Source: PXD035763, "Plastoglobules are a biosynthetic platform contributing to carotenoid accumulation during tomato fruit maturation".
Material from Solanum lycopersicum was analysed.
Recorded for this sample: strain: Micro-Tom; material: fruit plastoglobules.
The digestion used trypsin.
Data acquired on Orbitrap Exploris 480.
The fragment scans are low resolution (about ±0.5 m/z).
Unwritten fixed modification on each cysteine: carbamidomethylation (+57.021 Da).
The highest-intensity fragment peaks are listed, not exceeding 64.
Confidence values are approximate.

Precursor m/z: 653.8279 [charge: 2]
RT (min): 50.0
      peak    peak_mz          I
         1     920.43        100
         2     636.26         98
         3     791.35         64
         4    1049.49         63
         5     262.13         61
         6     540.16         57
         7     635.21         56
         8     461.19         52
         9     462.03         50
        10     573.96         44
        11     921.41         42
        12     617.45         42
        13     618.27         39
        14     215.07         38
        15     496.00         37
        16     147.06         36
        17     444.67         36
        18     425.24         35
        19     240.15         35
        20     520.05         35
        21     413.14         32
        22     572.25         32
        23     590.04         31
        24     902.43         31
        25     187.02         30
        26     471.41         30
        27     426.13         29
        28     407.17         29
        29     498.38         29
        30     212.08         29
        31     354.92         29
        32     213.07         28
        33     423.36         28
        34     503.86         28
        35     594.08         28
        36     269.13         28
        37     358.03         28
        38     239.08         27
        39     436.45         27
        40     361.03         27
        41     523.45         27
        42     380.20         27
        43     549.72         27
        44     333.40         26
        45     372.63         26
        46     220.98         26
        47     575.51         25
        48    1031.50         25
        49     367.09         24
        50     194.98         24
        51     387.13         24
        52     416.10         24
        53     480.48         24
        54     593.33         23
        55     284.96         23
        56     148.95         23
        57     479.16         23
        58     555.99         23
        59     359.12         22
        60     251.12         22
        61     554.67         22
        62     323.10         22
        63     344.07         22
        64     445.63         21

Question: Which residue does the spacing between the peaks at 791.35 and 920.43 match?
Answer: Observed difference: 129.08. Matching residue: glutamate (E). Residue mass: 129.04.

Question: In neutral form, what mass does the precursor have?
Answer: Multiplying (m/z − 1.00728) by 2 gives a neutral mass of 1305.641 Da.

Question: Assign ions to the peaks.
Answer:
m/z 147.06: y1
m/z 240.15: b3-H2O
m/z 387.13: b4
m/z 461.19: y4
m/z 791.35: y7
m/z 920.43: y8
m/z 921.41: y8 13C
m/z 1031.50: y9-H2O
m/z 1049.49: y9

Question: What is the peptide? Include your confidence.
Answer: GSLEETTQNSIK (confidence 99%)

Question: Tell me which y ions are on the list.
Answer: y1, y4, y7, y8 and y9.

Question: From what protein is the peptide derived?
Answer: Pathogen-related protein-like (A0A3Q7EWZ3), residues 58 to 69.

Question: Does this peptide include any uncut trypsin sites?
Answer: None.